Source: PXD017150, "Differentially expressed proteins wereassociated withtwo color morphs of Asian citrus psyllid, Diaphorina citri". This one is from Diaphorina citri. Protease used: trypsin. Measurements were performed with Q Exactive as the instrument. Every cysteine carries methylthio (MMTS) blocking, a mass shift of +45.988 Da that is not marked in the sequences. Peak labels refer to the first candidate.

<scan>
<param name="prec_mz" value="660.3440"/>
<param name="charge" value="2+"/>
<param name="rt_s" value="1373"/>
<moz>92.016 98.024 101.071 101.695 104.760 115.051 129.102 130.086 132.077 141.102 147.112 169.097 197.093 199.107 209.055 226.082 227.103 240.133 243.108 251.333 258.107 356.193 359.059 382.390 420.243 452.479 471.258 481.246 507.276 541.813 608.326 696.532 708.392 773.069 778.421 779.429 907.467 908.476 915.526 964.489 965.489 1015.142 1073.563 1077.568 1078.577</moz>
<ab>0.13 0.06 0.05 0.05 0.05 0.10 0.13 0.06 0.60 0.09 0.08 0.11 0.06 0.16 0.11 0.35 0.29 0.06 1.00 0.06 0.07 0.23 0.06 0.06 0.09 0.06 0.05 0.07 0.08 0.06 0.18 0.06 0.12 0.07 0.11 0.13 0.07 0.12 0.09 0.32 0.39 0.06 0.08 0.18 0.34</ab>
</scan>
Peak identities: 147.112 is y1 +K; 420.243 is y4 +SSV; 507.276 is y5 +S; 608.326 is y6 +T; 778.421 is y8 +AV; 907.467 is y9 +E; 964.489 is y10 +G; 1077.568 is y11 +L; 243.108 is b2 +NQ; 356.193 is b3 +L; 129.102 is y1-18; 130.086 is y1-17; 226.082 is b2-17; 258.107 is GEA internal; 101.071 is imm Q; 965.489 is y10 13C
Sequence: NQLGEAVTSSSVK (almost certain)
Modified residues: none; Elemental formula: C54H94N16O22; Theoretical neutral mass: 1318.6729 Da; Explained intensity: 50%; Backbone bonds with an ion: 8 of 12; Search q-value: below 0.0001; Organism: Diaphorina citri; Residues whose order the peaks leave open: N1-Q2, A6-V7, S10-V12